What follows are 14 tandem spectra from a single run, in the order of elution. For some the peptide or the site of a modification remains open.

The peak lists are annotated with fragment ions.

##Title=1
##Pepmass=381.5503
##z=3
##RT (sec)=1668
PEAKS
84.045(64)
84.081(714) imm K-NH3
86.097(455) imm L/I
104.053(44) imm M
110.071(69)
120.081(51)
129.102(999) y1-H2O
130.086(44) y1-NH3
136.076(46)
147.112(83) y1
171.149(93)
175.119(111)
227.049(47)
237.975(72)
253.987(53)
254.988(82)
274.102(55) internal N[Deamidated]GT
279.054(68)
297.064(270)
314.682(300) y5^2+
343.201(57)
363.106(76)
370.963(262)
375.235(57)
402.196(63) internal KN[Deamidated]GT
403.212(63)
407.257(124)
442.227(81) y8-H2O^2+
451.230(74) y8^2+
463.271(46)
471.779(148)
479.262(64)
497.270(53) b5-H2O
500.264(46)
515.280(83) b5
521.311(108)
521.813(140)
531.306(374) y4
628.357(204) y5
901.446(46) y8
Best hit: IKN[Deamidated]GTPPMRK
Assignment confidence: more likely than not, 75%
Lower-ranked matches: none found

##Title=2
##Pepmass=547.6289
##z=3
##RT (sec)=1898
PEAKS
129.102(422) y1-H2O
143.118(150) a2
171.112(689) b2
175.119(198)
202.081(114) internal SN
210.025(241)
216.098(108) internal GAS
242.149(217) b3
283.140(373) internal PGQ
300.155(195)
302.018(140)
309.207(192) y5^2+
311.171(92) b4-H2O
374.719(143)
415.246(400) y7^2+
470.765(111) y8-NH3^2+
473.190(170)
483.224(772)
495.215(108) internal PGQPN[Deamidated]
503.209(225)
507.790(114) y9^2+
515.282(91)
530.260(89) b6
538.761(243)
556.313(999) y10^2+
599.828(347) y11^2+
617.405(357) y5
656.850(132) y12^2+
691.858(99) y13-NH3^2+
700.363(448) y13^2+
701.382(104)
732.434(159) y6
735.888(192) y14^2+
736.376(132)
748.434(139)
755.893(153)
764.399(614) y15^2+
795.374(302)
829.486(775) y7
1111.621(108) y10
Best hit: LGASNSPGQPN[Deamidated]SVKRK
Assignment confidence: almost certain, 99%
Lower-ranked matches: none found
Molecular formula: C68H117N23O24

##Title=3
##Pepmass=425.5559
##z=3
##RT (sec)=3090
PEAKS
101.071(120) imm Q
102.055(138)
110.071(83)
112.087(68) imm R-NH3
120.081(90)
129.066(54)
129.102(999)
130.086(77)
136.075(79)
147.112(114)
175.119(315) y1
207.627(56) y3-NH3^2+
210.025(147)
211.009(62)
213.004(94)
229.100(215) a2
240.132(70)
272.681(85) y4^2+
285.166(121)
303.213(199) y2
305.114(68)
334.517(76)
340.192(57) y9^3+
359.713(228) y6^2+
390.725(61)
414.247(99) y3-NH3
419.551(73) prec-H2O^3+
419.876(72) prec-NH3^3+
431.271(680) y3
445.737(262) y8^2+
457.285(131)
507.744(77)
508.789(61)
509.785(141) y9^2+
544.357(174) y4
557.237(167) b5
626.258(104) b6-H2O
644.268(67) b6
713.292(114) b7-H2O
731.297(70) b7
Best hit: C[Pyro-carbamidomethyl]IKGDSSIQKR
Assignment confidence: more likely than not, 75%
Lower-ranked matches: none found

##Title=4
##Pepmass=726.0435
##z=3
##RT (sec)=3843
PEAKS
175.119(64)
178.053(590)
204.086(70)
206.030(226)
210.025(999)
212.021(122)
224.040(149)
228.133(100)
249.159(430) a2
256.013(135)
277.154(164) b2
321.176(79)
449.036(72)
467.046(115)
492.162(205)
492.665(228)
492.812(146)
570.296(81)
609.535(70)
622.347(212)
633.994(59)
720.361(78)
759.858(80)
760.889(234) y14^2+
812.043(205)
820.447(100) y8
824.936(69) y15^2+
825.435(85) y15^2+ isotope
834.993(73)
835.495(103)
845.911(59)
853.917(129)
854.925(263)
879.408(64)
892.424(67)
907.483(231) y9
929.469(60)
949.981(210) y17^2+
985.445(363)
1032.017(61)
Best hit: LYSYKPC[Carbamidomethyl]DKISSGSNISKK selected as M+1
Assignment confidence: highly likely, 90%
Lower-ranked matches: none found
Molecular formula: C95H155N25O31S
Taxon: Homo sapiens

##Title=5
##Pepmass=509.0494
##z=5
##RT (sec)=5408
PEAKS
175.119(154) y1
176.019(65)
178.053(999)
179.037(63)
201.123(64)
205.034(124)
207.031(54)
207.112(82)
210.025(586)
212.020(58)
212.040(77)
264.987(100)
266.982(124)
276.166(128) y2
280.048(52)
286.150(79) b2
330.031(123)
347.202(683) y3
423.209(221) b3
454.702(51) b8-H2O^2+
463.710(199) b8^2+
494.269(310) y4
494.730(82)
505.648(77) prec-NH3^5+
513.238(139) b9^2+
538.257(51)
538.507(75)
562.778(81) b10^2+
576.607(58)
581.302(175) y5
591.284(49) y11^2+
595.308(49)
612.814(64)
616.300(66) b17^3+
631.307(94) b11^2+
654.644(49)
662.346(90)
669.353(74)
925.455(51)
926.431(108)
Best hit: ERHPGSFDVVHVKDAN[Deamidated]GNSFATR
Assignment confidence: more likely than not, 80%
Lower-ranked matches: ERHPGSFDVVHVKDANGN[Deamidated]SFATR [less likely, 15%]

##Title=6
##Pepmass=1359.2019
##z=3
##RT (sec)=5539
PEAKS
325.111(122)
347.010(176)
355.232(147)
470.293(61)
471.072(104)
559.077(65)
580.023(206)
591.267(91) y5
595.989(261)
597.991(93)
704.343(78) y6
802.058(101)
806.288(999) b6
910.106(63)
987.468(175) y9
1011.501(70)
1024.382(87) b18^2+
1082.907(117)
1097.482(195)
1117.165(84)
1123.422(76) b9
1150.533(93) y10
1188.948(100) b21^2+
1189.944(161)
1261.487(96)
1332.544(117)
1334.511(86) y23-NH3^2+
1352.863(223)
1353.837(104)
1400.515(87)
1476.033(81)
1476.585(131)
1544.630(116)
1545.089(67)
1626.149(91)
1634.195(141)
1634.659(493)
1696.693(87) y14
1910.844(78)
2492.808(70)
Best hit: C[Carbamidomethyl]VRDC[Carbamidomethyl]DPGYHAGPEGTC[Carbamidomethyl]DDVDEC[Carbamidomethyl]QEYGPEIC[Carbamidomethyl]GAQR selected as M+3
Assignment confidence: about even, 50%
Lower-ranked matches: C[Carbamidomethyl]VRDC[Carbamidomethyl]DPGYHAGPEGTC[Carbamidomethyl]DDVDEC[Carbamidomethyl]Q[Deamidated]EYGPEIC[Carbamidomethyl]GAQR selected as M+2 [less likely, 5%]

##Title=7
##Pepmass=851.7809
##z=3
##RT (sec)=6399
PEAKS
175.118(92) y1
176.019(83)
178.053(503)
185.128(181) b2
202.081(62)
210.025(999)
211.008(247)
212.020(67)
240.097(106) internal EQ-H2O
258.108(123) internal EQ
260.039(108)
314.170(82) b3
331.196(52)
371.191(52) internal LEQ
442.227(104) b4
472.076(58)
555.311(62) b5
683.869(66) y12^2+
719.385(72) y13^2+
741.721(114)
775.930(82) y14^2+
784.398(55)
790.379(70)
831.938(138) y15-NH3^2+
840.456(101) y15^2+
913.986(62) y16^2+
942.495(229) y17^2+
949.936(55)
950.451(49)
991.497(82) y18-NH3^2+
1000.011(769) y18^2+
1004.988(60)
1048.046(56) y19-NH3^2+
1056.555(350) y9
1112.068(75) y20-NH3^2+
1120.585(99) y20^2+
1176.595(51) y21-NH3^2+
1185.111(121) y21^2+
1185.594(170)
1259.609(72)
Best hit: ALEQLN[Deamidated]GFELAGRPMKVGHVTER
Assignment confidence: almost certain, 99%
Lower-ranked matches: none found
Molecular formula: C111H181N33O34S

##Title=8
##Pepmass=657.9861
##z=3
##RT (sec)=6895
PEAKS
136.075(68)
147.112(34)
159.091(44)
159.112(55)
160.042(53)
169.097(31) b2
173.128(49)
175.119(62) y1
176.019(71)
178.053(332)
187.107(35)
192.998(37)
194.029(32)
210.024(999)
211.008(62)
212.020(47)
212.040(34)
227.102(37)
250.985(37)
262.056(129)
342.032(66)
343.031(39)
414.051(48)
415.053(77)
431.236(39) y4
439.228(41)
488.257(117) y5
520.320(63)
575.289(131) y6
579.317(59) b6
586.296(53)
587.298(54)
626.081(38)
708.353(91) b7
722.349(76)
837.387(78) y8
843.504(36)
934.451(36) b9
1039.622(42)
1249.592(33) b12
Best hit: APEPALEPESLDFSGAGQR selected as M+1
Assignment confidence: almost certain, 99%
Lower-ranked matches: none found
Molecular formula: C85H131N23O31
Taxon: Homo sapiens

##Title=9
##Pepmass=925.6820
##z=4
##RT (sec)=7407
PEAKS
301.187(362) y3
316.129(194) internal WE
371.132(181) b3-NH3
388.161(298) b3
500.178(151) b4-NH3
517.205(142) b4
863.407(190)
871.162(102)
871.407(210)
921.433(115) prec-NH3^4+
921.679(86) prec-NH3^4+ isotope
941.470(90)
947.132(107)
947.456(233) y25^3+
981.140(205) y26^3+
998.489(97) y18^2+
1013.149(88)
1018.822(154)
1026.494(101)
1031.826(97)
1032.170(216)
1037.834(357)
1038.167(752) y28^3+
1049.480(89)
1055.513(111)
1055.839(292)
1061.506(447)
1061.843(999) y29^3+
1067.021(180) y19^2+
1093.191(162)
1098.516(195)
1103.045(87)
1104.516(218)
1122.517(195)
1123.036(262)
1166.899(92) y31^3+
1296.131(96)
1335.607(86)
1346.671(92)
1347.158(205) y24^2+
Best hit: SNWEAGNTFTC[Carbamidomethyl]SVLHEGLHN[Deamidated]HHTEKSLSHSPGK
Assignment confidence: more likely than not, 65%
Lower-ranked matches: none found

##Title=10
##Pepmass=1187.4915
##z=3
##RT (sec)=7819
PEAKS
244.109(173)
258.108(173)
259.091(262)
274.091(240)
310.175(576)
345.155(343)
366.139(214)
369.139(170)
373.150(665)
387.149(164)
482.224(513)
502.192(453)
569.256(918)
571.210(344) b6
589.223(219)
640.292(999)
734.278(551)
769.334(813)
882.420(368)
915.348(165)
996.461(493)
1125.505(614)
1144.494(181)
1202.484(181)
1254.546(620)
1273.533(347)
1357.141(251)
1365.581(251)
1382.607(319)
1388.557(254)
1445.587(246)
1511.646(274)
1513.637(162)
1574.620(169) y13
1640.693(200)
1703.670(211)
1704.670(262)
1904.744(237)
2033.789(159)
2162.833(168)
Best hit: SDHGSSQNTSMSSIYQNC[Carbamidomethyl]AMEVLM[Oxidation]SSC[Carbamidomethyl]SQC[Carbamidomethyl]R selected as M+2
Assignment confidence: less likely, 20%
Lower-ranked matches: SDHGSSQN[Deamidated]TSMSSIYQNC[Carbamidomethyl]AMEVLM[Oxidation]SSC[Carbamidomethyl]SQC[Carbamidomethyl]R selected as M+1 [less likely, 15%]; SDHGSSQNTSMSSIYQNC[Carbamidomethyl]AM[Oxidation]EVLMSSC[Carbamidomethyl]SQC[Carbamidomethyl]R selected as M+2 [less likely, 5%]

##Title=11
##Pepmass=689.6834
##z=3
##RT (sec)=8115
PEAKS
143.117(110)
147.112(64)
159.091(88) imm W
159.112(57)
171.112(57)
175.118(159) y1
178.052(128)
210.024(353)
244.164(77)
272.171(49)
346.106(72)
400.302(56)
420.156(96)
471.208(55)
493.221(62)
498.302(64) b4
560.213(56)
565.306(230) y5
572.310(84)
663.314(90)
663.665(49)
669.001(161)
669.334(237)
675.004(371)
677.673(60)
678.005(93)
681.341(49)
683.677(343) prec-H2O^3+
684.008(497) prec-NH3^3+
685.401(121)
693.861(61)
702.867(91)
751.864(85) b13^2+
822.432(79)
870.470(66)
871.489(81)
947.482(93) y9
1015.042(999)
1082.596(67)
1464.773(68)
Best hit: LIRDVWGIEGPIDAAFTR + a calcium ion in place of two protons (+37.947 Da) (site open)
Assignment confidence: about even, 40%
Lower-ranked matches: none found

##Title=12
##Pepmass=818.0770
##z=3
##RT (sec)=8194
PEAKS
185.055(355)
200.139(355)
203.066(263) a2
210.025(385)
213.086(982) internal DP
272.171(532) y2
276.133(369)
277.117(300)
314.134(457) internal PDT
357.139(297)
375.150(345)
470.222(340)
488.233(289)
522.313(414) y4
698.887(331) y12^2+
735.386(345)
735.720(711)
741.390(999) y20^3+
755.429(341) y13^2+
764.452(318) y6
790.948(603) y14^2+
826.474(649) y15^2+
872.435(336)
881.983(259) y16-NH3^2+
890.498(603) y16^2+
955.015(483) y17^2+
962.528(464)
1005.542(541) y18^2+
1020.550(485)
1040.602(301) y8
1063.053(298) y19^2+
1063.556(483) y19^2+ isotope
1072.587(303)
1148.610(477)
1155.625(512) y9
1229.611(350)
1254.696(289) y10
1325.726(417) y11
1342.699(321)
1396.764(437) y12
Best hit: DDPDTEQAALAAVDYINKHLPR
Assignment confidence: almost certain, 99%
Lower-ranked matches: none found
Molecular formula: C106H166N30O37
Taxon: Bos taurus

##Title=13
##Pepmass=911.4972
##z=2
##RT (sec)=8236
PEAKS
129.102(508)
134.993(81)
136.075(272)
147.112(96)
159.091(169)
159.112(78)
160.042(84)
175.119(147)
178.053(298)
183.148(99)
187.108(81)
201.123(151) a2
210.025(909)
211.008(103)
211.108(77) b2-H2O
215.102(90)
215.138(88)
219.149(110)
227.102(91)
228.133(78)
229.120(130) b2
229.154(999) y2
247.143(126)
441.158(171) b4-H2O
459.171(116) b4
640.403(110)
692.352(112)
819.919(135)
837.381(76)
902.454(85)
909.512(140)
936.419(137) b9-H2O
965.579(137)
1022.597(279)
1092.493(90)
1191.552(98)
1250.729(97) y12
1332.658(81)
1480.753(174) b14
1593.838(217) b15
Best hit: EVDDLGPEVGDIKIIPL
Assignment confidence: highly likely, 90%
Lower-ranked matches: none found
Molecular formula: C82H136N18O28

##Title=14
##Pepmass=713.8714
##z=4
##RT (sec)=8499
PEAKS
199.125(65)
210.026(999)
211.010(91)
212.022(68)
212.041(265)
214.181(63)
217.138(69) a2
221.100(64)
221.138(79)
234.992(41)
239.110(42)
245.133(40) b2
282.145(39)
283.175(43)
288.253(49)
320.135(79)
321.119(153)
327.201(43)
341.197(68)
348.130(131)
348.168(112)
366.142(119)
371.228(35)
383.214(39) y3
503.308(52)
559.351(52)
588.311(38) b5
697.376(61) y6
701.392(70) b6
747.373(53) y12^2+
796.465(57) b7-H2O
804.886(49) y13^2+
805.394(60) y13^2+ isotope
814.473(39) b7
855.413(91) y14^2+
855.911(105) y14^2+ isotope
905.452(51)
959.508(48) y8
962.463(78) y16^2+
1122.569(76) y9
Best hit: MLLTEILLDVTDEEIYYVAKDAHR selected as M+2
Assignment confidence: almost certain, 99%
Lower-ranked matches: none found
Molecular formula: C128H204N30O41S

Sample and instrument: The study's record names Homo sapiens and Mus musculus. Cleavage enzyme: trypsin. The peptides were measured on Q Exactive.